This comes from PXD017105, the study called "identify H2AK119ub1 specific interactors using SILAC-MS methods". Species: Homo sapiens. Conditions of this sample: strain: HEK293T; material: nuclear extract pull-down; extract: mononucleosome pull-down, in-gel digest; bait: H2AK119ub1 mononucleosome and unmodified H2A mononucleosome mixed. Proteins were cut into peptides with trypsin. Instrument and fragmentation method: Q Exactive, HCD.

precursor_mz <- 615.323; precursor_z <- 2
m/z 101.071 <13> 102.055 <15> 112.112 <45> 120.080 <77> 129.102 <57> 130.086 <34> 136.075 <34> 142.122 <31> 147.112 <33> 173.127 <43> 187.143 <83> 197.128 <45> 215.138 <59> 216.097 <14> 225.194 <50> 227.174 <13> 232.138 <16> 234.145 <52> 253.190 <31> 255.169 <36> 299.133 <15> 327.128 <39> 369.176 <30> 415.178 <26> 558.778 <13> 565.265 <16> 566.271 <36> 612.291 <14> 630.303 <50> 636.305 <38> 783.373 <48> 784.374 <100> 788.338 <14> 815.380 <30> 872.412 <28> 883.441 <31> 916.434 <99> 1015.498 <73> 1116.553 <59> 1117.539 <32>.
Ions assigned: y1 +K = 147.11; y2 +S = 234.15; y7 = 815.38; y8 +T = 916.43; y9 +V = 1015.50; y10 +T = 1116.55; y10^2+ = 558.78; b2 +IT = 215.14; y1-H2O = 129.10; y1-NH3 = 130.09; b2-H2O = 197.13; a2 = 187.14; immonium F = 120.08
Assignment: ITVTSEVPFSK + a sodium ion in place of a proton (+21.982 Da) (site open)
P(correct): 0.90
Source protein: Large ribosomal subunit protein eL22 (RPL22, P35268) | Protein positions: 70-80 | Taxon: Homo sapiens | Measured neutral mass: 1228.631 Da